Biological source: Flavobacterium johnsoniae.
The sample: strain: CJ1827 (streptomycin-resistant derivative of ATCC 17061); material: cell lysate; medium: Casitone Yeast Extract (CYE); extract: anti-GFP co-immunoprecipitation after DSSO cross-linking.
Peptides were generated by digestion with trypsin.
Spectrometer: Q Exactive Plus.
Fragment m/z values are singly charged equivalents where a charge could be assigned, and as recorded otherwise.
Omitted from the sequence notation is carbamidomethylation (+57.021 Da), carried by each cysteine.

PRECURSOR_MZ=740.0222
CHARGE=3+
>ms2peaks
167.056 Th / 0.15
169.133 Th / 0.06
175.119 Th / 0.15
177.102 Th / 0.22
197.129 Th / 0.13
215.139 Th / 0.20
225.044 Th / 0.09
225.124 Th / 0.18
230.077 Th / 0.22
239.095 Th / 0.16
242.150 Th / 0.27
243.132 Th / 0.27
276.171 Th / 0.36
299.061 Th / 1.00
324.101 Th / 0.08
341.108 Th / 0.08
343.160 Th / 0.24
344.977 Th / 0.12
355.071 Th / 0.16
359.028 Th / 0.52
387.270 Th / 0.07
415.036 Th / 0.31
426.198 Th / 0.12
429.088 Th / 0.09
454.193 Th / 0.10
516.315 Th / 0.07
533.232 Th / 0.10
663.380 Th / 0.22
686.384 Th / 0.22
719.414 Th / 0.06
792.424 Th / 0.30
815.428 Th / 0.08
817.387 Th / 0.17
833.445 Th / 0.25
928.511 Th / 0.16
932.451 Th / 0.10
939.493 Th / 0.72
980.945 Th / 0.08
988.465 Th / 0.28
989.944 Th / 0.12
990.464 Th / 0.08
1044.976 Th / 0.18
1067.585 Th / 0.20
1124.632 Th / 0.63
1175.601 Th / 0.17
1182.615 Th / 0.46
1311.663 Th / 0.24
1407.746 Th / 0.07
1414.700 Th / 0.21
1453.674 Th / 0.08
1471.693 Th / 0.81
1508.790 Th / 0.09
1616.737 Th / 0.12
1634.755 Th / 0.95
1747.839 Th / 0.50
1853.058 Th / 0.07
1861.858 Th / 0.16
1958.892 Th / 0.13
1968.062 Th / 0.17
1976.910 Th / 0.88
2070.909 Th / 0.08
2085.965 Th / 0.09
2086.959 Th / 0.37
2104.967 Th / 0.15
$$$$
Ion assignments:
- y_1, 175.119
- y_3, 387.270
- y_4, 516.315
- y_5, 663.380
- y_6, 792.424
- y_7, 939.493
- y_8, 1067.585
- y_9, 1182.615
- y_10, 1311.663
- y_11, 1471.693
- y_12, 1634.755
- y_13, 1747.839
- y_15, 1976.910
- y_16, 2104.967
- b_2, 242.150
- y_11-H2O, 1453.674
- y_12-H2O, 1616.737
- y_15-H2O, 1958.892
- y_16-H2O, 2086.959
- b_2-NH3, 225.124
- b_4-NH3, 454.193
- int. EL-CO, 215.139
- int. ND, 230.077
- int. EL, 243.132
- int. KF, 276.171
- int. YC, 324.101
- int. NDI, 343.160
Candidates:
* IQNDIYCEN[+0.9840]KFEFELVR, probability 98%
Modifications: deamidation on N9; Explained intensity: 55%; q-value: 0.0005; Protein's organism: Flavobacterium johnsoniae; Order taken from the database: N3-D4, L15-V16